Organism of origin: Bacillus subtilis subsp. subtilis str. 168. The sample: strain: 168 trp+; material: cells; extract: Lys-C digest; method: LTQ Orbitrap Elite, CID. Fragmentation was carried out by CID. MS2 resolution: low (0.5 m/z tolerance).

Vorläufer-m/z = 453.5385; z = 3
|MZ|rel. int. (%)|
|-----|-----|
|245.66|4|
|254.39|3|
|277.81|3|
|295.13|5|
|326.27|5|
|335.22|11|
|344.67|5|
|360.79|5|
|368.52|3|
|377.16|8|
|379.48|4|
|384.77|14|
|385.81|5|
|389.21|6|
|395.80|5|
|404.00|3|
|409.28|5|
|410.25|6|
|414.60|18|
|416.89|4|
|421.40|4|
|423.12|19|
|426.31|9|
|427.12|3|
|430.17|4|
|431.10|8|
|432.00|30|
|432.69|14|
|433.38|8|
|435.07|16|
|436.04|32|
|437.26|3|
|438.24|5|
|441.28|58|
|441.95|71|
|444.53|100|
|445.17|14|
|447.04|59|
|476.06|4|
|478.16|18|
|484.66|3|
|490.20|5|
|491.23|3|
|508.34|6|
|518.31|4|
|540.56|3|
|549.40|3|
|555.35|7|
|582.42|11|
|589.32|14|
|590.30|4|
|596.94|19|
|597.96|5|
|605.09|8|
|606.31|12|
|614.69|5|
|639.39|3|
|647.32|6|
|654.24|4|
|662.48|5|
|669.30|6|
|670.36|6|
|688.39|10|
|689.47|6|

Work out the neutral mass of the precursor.
Using (m/z − 1.00728) × 3, the mass is 1357.594 Da.

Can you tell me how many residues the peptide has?
11 amino acid residues.

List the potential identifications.
QHIEMNQSEDK (almost certain, 99%)

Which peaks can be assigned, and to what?
y4 (478.16), y5 (606.31), y7^2 (426.31), b4 (508.34), b5 (639.39), b7^2 (441.28)

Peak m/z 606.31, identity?
For m/z 606.31, the assignment is y5: the last 5 residues (QSEDK), charge 1+.